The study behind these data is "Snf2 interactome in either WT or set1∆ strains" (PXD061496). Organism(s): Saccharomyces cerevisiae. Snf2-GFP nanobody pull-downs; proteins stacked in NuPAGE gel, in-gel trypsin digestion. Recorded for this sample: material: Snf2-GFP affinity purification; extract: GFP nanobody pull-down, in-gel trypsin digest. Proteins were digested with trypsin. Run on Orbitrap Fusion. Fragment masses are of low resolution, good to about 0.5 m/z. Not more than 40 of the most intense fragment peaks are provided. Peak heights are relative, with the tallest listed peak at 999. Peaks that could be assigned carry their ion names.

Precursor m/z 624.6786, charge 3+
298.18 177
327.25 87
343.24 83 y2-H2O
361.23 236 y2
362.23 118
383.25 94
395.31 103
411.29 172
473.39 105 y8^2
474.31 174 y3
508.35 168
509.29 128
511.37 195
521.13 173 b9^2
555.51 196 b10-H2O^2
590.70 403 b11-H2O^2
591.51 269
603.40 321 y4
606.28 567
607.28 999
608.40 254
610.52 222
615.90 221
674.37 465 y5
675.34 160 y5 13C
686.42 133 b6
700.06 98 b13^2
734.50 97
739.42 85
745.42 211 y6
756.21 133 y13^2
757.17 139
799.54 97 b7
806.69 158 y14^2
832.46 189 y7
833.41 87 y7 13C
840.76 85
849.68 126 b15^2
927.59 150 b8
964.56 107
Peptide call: IFTPNLLQISAAELE(cam)R (75%)